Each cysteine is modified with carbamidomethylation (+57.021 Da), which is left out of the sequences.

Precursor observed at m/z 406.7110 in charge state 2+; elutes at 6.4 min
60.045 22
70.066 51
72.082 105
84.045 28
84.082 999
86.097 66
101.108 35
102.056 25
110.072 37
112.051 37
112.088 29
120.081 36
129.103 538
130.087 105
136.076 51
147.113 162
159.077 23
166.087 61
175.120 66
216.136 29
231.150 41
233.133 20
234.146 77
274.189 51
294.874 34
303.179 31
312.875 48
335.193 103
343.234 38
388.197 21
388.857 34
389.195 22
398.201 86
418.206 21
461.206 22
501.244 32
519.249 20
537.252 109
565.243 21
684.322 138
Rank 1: KFSDTSK
Assignment confidence: 99%
Modifications: none | Theoretical neutral mass: 811.4076 Da | Precursor error: -0.2 ppm | Intensity explained: 71% | Cleavages seen: 5 of 6 | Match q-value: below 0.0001 | Source protein: RRP12-like protein (RRP12, Q5JTH9) | Position in protein: 186-192 | Protein's organism: Homo sapiens | Observed mass: 811.407 Da | Order not shown by the fragments: S3-D4
Fragment ions: 84.082 -> immonium K-NH3 | 129.103 -> y1-H2O | 147.113 -> y1 | 684.322 -> y6 | 537.252 -> y5 | 130.087 -> y1-NH3 | 335.193 -> y3 | 398.201 -> parent-NH3^2 | 234.146 -> y2 | 120.081 -> immonium F | 101.108 -> a1 | 216.136 -> y2-H2O | 60.045 -> immonium S | 461.206 -> b4-NH3

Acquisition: The sample was sourced from Homo sapiens. Sample conditions: treatment: vehicle (DMSO); time: 7 h; method: label-free. Peptides were generated by digestion with trypsin. Acquired with HCD fragmentation.